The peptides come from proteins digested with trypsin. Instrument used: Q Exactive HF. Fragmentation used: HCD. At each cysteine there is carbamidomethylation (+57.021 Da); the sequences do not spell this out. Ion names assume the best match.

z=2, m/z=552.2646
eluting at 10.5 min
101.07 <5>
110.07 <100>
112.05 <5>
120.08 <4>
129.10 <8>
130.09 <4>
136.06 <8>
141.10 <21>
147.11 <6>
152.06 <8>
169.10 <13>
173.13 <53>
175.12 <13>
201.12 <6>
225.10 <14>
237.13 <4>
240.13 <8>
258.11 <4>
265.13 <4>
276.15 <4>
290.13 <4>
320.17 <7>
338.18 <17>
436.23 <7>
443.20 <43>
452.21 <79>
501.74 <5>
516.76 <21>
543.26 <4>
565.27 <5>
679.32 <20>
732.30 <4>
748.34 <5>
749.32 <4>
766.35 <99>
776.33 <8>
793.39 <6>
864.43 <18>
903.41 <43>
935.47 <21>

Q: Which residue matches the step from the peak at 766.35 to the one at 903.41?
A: Peak-to-peak difference 137.06; matches histidine (H), residue mass 137.06.

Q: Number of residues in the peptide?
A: A total of 9 residues.

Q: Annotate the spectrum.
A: {"175.12": "y1", "436.23": "y3", "565.27": "y4", "679.32": "y5", "766.35": "y6", "903.41": "y7", "452.21": "y7²⁺", "501.74": "y8²⁺", "201.12": "b2", "338.18": "b3", "748.34": "y6-H2O", "749.32": "y6-NH3", "443.20": "y7-H2O²⁺", "320.17": "b3-H2O", "173.13": "a2", "543.26": "p-H2O²⁺", "225.10": "HS internal", "237.13": "VH internal", "110.07": "imm(H)", "120.08": "imm(F)"}

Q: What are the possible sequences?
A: TVHSNENFR - 0.99

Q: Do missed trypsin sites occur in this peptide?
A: The peptide contains none.